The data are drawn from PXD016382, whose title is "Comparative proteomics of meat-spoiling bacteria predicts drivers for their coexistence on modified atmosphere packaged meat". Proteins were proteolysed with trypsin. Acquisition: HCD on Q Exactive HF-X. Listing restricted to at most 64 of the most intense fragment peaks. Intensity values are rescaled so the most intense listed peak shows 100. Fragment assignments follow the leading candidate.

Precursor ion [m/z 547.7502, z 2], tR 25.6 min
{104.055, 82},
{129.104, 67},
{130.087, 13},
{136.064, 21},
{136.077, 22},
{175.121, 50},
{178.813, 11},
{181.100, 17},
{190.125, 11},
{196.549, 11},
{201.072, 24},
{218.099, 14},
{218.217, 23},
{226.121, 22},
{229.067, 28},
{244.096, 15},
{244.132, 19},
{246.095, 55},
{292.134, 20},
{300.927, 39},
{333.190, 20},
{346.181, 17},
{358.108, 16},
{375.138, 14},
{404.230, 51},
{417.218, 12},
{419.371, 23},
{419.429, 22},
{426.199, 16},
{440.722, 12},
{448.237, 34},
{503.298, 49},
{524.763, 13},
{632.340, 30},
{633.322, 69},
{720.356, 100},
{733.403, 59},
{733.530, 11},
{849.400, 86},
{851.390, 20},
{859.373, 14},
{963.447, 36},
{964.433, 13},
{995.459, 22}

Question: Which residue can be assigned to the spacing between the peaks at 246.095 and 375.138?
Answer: The gap comes to 129.043. The residue that fits is glutamate (E), residue mass 129.043.

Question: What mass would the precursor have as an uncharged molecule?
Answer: Neutral mass: 1093.486 Da; formula: (m/z − 1.00728) × 2.

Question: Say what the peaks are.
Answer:
mz,ion
175.121,y1 +R
448.237,y3 +C(+57.02)I
633.322,y5 +GQ
720.356,y6 +S
849.400,y7 +E
963.447,y8 +N
246.095,b2 +MN
375.138,b3 +E
229.067,b2-NH3
358.108,b3-NH3
218.099,a2
244.096,internal NE
104.055,M immonium

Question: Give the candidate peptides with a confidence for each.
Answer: MNESGQC(+57.02)IR
Estimated probability: 0.99

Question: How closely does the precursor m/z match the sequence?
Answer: theoretical_mz=547.7395; error=+19.5 ppm.